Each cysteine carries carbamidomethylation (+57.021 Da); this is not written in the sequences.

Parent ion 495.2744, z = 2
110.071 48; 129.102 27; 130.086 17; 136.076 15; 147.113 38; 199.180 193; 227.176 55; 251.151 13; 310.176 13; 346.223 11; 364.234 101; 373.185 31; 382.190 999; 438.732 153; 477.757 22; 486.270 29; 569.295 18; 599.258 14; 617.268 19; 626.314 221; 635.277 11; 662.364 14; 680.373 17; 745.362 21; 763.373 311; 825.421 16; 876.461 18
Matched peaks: y1 (147.113); y2 (310.176); y5 (569.295); y6 (626.314); y7 (763.373); y7++ (382.190); y8 (876.461); y8++ (438.732); b2 (227.176); b3 (364.234); b7 (680.373); y1-H2O (129.102); y1-NH3 (130.086); y7-H2O (745.362); y7-H2O++ (373.185); b3-H2O (346.223); b7-H2O (662.364); b8-H2O (825.421); a2 (199.180); p-H2O++ (486.270); IH internal (251.151); Imm-H (110.071); Imm-Y (136.076)
Possible identities:
  IIHGTASYK - 0.99
Matched intensity: 97% | Bonds covered: 6 of 8 | Neutral mass: 988.534 Da

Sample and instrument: The sample: run type: standard. Ions fragmented via HCD. Sample: chemically synthesised peptides.